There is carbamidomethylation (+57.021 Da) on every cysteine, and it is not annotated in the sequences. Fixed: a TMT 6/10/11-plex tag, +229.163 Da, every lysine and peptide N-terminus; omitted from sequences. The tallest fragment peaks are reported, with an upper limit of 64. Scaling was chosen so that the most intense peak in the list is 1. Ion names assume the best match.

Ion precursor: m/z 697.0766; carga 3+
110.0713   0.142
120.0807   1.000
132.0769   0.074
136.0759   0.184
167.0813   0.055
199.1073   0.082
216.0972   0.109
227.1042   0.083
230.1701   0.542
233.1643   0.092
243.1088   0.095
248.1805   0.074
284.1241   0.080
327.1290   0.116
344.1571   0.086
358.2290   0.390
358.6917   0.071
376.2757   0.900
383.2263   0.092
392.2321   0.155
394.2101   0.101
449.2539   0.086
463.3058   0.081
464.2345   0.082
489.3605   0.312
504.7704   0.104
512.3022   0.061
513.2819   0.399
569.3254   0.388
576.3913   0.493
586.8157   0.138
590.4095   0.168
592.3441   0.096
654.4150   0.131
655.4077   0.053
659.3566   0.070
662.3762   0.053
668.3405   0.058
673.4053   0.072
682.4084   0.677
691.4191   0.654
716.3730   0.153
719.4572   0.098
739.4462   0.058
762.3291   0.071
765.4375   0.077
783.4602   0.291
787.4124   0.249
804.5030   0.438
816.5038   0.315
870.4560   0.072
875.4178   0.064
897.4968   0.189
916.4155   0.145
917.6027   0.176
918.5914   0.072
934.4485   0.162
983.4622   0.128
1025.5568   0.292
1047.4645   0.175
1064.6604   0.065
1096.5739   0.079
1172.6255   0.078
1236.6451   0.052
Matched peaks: 376.2757 = y(1); 489.3605 = y(2); 576.3913 = y(3); 691.4191 = y(4); 804.5030 = y(5); 1064.6604 = y(7); 358.2290 = b(1); 512.3022 = b(3); 569.3254 = b(4); 682.4084 = b(5); 783.4602 = b(6); 897.4968 = b(7); 1025.5568 = b(8); 1172.6255 = b(9); 673.4053 = y(4)-18; 654.4150 = a(5); 216.0972 = internal TN; 243.1088 = internal NQ; 344.1571 = internal TNQ; 120.0807 = immonium F; 230.1701 = whole tag
Candidates:
1) QPGGITNQFLLDSLK (prob. 0.99)
PTMs: only the fixed ones
Calculated monoisotopic mass: 2088.1985 Da
Precursor error: +4.5 ppm
Backbone bonds with an ion: 13 of 14
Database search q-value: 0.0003
Source protein: GDP-fucose protein O-fucosyltransferase 4 (FUT11, Q495W5)
Organism: Homo sapiens
Precursor neutral mass: 2088.208 Da
Stretches of unproven order: P2-G3

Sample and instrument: The sample derives from Homo sapiens. The sample was digested using trypsin. For these measurements the instrument was Orbitrap Exploris 480 and fragmentation was done by HCD.